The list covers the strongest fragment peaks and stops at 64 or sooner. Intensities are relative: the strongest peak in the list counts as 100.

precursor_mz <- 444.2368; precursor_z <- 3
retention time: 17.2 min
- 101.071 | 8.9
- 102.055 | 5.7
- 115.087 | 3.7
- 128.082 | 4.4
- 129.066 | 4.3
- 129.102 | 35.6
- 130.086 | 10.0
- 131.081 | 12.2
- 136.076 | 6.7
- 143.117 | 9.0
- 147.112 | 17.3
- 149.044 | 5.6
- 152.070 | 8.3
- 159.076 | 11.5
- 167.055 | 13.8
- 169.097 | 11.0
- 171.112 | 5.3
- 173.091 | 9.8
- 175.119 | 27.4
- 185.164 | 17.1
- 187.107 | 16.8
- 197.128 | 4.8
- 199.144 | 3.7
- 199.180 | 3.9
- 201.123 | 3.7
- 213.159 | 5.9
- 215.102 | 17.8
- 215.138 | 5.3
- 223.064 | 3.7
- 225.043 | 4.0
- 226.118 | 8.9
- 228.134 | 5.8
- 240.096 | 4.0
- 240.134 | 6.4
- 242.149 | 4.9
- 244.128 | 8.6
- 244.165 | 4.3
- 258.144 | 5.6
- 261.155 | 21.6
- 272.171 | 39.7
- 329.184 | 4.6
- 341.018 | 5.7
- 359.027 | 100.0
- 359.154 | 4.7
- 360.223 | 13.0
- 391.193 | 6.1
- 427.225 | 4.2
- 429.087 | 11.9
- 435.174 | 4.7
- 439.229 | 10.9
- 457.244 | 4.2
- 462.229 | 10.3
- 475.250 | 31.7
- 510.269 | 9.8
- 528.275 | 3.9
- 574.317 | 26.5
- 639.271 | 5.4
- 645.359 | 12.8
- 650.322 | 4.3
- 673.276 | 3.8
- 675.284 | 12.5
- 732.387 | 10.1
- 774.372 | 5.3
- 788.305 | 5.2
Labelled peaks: y1 +K (147.11); y2 +N (261.16); y2++ (131.08); y3 +V (360.22); y4 +D (475.25); y5 +V (574.32); y6 +A (645.36); y7 +S (732.39); b2 +EK (258.14); b4 +QA (457.24); b5 +A (528.28); y1-H2O (129.10); y1-NH3 (130.09); y2-NH3 (244.13); b2-H2O (240.13); b4-H2O (439.23); b5-H2O (510.27); a1 (102.06); immonium Q (101.07)
ID: EKQAAASAVDVNK [99%]
Molecular formula: C55H95N17O21
Calculated monoisotopic mass: 1329.6888 Da
Error: -0.2 ppm
Intensity explained: 35%
Backbone bonds with an ion: 10 of 12
Observed mass: 1329.689 Da
Stretches of unproven order: E1-K2, Q3-A4

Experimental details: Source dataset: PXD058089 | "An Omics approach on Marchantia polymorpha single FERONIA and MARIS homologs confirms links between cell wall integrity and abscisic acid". Organism of origin: Marchantia polymorpha. Sample details: run type: fraction series; material: thallus with rhizoids; pooled conditions: Tak-1, Tak-2, Mpfer-1, Mpmri-1; extract: strong cation exchange fractionation; fraction: SCX fraction 5. Digestion of the proteins employed trypsin. Instrument used: Q Exactive Plus. Fragmentation used: HCD.